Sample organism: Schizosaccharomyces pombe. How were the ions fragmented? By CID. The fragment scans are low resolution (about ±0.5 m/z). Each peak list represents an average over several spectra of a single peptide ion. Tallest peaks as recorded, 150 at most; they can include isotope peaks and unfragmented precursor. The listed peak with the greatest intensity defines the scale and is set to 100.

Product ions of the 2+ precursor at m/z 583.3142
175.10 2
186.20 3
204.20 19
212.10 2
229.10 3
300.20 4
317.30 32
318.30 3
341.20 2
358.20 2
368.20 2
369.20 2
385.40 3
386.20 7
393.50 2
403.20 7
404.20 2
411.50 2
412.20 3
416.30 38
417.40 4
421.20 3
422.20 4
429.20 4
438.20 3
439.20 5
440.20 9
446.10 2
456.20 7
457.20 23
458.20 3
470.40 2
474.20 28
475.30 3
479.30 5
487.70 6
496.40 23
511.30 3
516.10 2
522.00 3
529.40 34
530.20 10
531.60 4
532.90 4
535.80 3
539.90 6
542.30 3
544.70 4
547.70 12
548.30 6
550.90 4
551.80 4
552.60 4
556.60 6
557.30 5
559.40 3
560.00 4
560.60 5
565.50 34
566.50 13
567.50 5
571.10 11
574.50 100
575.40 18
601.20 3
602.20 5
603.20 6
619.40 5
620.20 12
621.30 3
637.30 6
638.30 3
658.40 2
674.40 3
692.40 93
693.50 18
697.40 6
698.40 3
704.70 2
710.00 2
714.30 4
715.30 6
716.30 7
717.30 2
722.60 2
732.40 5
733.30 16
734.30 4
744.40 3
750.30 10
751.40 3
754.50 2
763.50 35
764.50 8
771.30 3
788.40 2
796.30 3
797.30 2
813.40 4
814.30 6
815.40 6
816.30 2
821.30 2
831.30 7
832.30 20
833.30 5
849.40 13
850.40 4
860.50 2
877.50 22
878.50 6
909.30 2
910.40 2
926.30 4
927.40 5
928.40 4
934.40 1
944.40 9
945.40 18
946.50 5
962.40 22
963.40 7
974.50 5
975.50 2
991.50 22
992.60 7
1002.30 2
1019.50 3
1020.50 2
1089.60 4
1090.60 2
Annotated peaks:
574.50: precursor-H2O²⁺
692.40: y6
416.30: y4
763.50: y7
529.40: y5
317.30: y3
474.20: b5
496.40: y9²⁺
457.20: b5-NH3
877.50: y8
962.40: b9
991.50: y9
832.30: b8-NH3
204.20: y2
945.40: b9-NH3
693.50: y6 13C
733.30: b7-NH3
849.40: b8
620.20: b6-NH3
750.30: b7
944.40: b9-H2O
764.50: y7 13C
403.20: b4
963.40: b9 13C
456.20: b5-H2O
992.60: y9 13C
386.20: b4-NH3
637.30: b6
878.50: y8 13C
732.40: b7-H2O
946.50: b9-NH3 13C
833.30: b8-NH3 13C
974.50: y9-NH3
850.40: b8 13C
300.20: y3-NH3
417.40: y4 13C
734.30: b7-NH3 13C
638.30: b6 13C
475.30: b5 13C
751.40: b7 13C
1019.50: b10
458.20: b5-NH3 13C
621.30: b6-NH3 13C
860.50: y8-NH3
175.10: b2
404.20: b4 13C
975.50: y9-NH3 13C
1020.50: b10 13C
Putative peptide: SSNNAYIVLGK
Probability correct: 99%
Modifications: none
Elemental formula: C51H84N14O17
Explained intensity: 66%
Protein: Nascent polypeptide-associated complex subunit alpha (egd2, P87147)
Residues: 65-75
Stretches of unproven order: none